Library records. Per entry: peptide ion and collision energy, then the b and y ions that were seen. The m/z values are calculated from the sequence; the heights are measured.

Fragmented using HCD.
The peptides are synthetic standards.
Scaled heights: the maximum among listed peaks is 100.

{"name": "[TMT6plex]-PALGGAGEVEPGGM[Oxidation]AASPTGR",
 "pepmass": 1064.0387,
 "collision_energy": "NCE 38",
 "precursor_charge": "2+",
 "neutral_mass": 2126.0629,
 "mz": [398.260,511.344,1110.599,430.241,882.488,568.366,981.557,625.387,696.424,517.273,659.347,175.119,232.140,588.310,753.446,1017.478,327.223,1321.695,333.188,1264.673,1146.521,1616.733],
 "intensity": [100.0,64.0,42.0,36.0,35.0,25.0,23.0,20.0,19.0,16.0,16.0,14.0,12.0,10.0,10.0,10.0,4.0,3.0,2.0,2.0,1.0,1.0],
 "label": ["b2","b3","b10","y4","b8","b4","b9","b5","b6","y5","y7","y1","y2","y6","b7","y11","b1","b13","y3","b12","y12","y18"]}

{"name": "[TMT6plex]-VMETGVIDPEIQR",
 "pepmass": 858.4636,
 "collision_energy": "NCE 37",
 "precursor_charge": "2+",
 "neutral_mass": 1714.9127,
 "mz": [642.357,329.239,1074.570,175.119,416.262,589.322,747.391,846.459,460.279,690.369,959.543,303.178,1127.605,1387.689,1026.558,1300.666],
 "intensity": [100.0,18.0,18.0,13.0,11.0,11.0,11.0,10.0,9.0,5.0,4.0,3.0,2.0,2.0,1.0,1.0],
 "label": ["y5","b1","b8","y1","y3","b3","b5","b6","b2","b4","b7","y2","y10","y12","y9","b10"]}

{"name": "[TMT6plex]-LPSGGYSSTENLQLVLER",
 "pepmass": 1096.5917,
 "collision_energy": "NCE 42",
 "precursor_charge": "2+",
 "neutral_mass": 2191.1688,
 "mz": [343.254,175.119,417.246,984.584,641.382,629.398,516.314,804.445,891.477,304.162,757.457,870.541,1388.738,527.339,1322.643,1849.929,440.307,584.361,978.509,1113.626,1208.600,1301.706,1214.674,1665.844,1079.557,1435.727,1752.876],
 "intensity": [100.0,64.0,16.0,16.0,15.0,14.0,13.0,11.0,9.0,8.0,8.0,8.0,7.0,6.0,6.0,6.0,5.0,5.0,5.0,5.0,5.0,5.0,4.0,3.0,2.0,2.0,2.0],
 "label": ["b1","y1","y3","y8","b5","y5","y4","b6","b7","y2","y6","y7","y12","b3","b11","y17","b2","b4","b8","y9","b10","y11","y10","y15","b9","b12","y16"]}

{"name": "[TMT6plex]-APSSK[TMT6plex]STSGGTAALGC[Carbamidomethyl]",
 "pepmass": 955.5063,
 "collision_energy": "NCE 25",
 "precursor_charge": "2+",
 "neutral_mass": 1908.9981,
 "mz": [837.975,781.433,866.486,745.914,301.207,805.406,710.396,349.154,236.070,420.191,1609.805,179.048,491.228,602.851,631.361,659.872,706.319,929.582,1016.614,793.351,981.431,1117.662,1204.694],
 "intensity": [100.0,61.0,44.0,25.0,24.0,20.0,8.0,4.0,3.0,3.0,3.0,2.0,2.0,2.0,2.0,2.0,2.0,2.0,2.0,1.0,1.0,1.0,1.0],
 "label": ["b14++","b13++","b15++","b12++","b1","y15++","b11++","y3","y2","y4","y15","y1","y5","b8++","b9++","b10++","y8","b5","b6","y9","y11","b7","b8"]}

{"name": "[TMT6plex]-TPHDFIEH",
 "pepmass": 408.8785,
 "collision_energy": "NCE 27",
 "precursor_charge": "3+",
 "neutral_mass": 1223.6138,
 "mz": [340.682,156.077,414.216,283.168,331.218,660.299,535.279,285.119,545.272,470.758,428.271,398.203,680.357,797.358],
 "intensity": [100.0,77.0,53.0,41.0,38.0,32.0,26.0,16.0,15.0,13.0,12.0,11.0,8.0,4.0],
 "label": ["b4++","y1","b5++","b3++","b1","y5","b7++","y2","y4","b6++","b2","y3","b4","y6"]}

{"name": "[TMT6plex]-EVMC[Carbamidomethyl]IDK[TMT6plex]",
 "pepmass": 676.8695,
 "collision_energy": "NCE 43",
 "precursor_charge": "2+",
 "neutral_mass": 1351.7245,
 "mz": [376.276,359.213,458.281,589.322,749.352,491.303,895.458,977.463,764.417,604.387],
 "intensity": [100.0,82.0,41.0,27.0,24.0,19.0,14.0,13.0,12.0,11.0],
 "label": ["y1","b1","b2","b3","b4","y2","y5","b6","y4","y3"]}

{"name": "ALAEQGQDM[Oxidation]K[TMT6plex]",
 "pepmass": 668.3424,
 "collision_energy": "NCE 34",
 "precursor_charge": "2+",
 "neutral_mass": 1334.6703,
 "mz": [823.418,638.338,185.128,376.276,256.166,523.311,385.208,476.242,951.477,766.397,513.267,576.282,412.213,540.763,1080.519,1151.556],
 "intensity": [100.0,61.0,58.0,51.0,49.0,42.0,28.0,24.0,20.0,19.0,10.0,10.0,9.0,6.0,6.0,6.0],
 "label": ["y5","y3","b2","y1","b3","y2","b4","y6++","y6","y4","b5","y8++","y5++","y7++","y7","y8"]}

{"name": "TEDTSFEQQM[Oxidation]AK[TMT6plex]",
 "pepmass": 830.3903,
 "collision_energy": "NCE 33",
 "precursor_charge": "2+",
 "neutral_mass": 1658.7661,
 "mz": [447.313,376.276,722.407,594.348,850.465,979.508,346.124,231.098,1126.576,447.172,1213.608,534.204,810.315,563.792,681.273,938.374,1314.656],
 "intensity": [100.0,86.0,82.0,76.0,67.0,64.0,46.0,38.0,33.0,20.0,19.0,12.0,9.0,7.0,7.0,5.0,5.0],
 "label": ["y2","y1","y4","y3","y5","y6","b3","b2","y7","b4","y8","b5","b7","y7++","b6","b8","y9"]}